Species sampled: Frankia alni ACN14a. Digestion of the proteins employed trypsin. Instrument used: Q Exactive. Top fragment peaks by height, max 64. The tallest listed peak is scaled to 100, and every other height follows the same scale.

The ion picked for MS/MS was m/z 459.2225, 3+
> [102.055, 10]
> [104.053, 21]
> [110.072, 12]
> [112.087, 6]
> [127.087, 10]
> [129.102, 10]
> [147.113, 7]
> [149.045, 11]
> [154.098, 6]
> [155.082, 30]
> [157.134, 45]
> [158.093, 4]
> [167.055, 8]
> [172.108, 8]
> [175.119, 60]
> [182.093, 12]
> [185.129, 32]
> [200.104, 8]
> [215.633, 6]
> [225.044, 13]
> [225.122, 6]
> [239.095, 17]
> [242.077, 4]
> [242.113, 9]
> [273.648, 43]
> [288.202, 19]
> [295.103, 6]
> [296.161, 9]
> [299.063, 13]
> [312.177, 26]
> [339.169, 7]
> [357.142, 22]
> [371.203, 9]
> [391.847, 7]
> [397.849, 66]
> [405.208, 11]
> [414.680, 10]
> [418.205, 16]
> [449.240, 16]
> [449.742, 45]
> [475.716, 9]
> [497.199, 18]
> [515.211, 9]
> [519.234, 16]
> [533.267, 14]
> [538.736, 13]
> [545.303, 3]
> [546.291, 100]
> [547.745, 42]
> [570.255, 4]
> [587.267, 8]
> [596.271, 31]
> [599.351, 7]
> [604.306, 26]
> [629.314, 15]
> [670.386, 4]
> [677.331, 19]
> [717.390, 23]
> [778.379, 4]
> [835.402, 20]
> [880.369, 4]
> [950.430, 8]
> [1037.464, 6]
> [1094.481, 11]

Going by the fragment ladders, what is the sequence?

The precursor is at m/z 459.2225, its charge is 3+, and its neutral mass is 1374.646 Da.

The y ions, taken from the C-terminus, build up from water plus a proton (19.018):
y1 175.119: +156.101 = R
y2 312.177: +137.058 = H
y3 449.240: +137.063 = H
y4 546.291: +97.051 = P
y5 677.331: +131.040 = M
y6 778.379: +101.048 = T
y7 835.402: +57.023 = G
y8 950.430: +115.028 = D
y9 1037.464: +87.034 = S
y10 1094.481: +57.017 = G
Remainder from the last y ion to MH+: 281.17 = a gap of unknown composition

Result: (281.17 Da)GSDGTMPHHR, incomplete where a mass is shown.

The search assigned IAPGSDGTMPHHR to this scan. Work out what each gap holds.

IAP accounts for the 281.17 gap (calc. 281.174).
Total: 1374.646 Da calculated, 1374.646 Da from the precursor.

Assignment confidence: 0.99
Fragment assignments:
ion	m/z
Imm-M	104.053
Imm-H	110.072
Imm-R-NH3	112.087
internal-PG-CO	127.087
internal-PG	155.082
a2	157.134
y1-NH3	158.093
y1	175.119
b2	185.129
y3^2+	225.122
internal-PGS	242.113
y4^2+	273.648
y2	312.177
y5^2+	339.169
internal-PGSD	357.142
y11^3+	397.849
y7^2+	418.205
y3	449.240
y8^2+	475.716
internal-PGSDGT	515.211
y9^2+	519.234
y10-H2O^2+	538.736
y4	546.291
y10^2+	547.745
y11-H2O^2+	587.267
y11^2+	596.271
y5	677.331
y6	778.379
y7	835.402
y8	950.430
y9	1037.464
y10	1094.481